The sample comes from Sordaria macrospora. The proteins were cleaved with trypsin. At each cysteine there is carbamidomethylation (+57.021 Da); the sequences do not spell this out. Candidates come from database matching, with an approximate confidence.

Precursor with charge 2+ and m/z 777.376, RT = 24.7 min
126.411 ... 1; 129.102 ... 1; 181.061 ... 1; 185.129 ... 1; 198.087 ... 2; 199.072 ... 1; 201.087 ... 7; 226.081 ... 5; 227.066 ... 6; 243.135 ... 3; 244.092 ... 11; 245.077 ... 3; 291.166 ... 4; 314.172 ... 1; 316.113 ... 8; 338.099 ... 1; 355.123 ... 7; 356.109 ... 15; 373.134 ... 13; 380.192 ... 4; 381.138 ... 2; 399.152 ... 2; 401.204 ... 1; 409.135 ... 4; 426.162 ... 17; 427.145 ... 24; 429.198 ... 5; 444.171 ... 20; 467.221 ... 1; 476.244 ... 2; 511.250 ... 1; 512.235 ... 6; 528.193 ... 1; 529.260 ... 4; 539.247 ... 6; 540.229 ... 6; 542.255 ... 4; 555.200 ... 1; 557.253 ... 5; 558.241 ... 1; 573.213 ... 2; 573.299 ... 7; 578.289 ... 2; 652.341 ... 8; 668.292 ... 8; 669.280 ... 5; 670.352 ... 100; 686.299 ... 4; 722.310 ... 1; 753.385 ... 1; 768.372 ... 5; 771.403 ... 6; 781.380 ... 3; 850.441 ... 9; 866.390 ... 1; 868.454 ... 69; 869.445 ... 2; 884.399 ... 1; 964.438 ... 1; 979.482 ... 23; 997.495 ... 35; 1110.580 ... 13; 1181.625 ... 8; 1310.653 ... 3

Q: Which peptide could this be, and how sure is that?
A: QDEAIEPTPPGQSGK (confidence 99%)

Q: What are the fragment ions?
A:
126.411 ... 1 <?>; 129.102 ... 1 <y1-H2O>; 181.061 ... 1 <?>; 185.129 ... 1 <int AI>; 198.087 ... 2 <?>; 199.072 ... 1 <?>; 201.087 ... 7 <int EA>; 226.081 ... 5 <b2-H2O>; 227.066 ... 6 <b2-NH3>; 243.135 ... 3 <int IE>; 244.092 ... 11 <b2>; 245.077 ... 3 <int DE>; 291.166 ... 4 <y3>; 314.172 ... 1 <int EAI>; 316.113 ... 8 <int DEA>; 338.099 ... 1 <?>; 355.123 ... 7 <b3-H2O>; 356.109 ... 15 <b3-NH3>; 373.134 ... 13 <b3>; 380.192 ... 4 <int PPGQ>; 381.138 ... 2 <?>; 399.152 ... 2 <?>; 401.204 ... 1 <?>; 409.135 ... 4 <?>; 426.162 ... 17 <b4-H2O>; 427.145 ... 24 <b4-NH3>; 429.198 ... 5 <int DEAI>; 444.171 ... 20 <b4>; 467.221 ... 1 <int PPGQS>; 476.244 ... 2 <y5>; 511.250 ... 1 <?>; 512.235 ... 6 <?>; 528.193 ... 1 <?>; 529.260 ... 4 <a5>; 539.247 ... 6 <b5-H2O>; 540.229 ... 6 <b5-NH3>; 542.255 ... 4 <?>; 555.200 ... 1 <?>; 557.253 ... 5 <b5>; 558.241 ... 1 <?>; 573.213 ... 2 <?>; 573.299 ... 7 <y6>; 578.289 ... 2 <int PTPPGQ>; 652.341 ... 8 <y7-H2O>; 668.292 ... 8 <b6-H2O>; 669.280 ... 5 <b6-NH3>; 670.352 ... 100 <y7>; 686.299 ... 4 <b6>; 722.310 ... 1 <?>; 753.385 ... 1 <y8-H2O>; 768.372 ... 5 <precursor-H2O^2>; 771.403 ... 6 <y8>; 781.380 ... 3 <?>; 850.441 ... 9 <y9-H2O>; 866.390 ... 1 <b8-H2O>; 868.454 ... 69 <y9>; 869.445 ... 2 <?>; 884.399 ... 1 <b8>; 964.438 ... 1 <?>; 979.482 ... 23 <y10-H2O>; 997.495 ... 35 <y10>; 1110.580 ... 13 <y11>; 1181.625 ... 8 <y12>; 1310.653 ... 3 <y13>

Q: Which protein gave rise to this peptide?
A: 5'-nucleotidase (SMACR_07294, A0A8S8ZNS7), residues 589 to 603.

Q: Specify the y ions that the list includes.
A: y3, y5, y6, y7, y8, y9, y10, y11, y12 and y13.

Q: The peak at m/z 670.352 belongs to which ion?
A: m/z 670.352, ion y7, the last 7 residues (PPGQSGK), charge 1+.

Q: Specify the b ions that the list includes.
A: b2, b3, b4, b5, b6 and b8.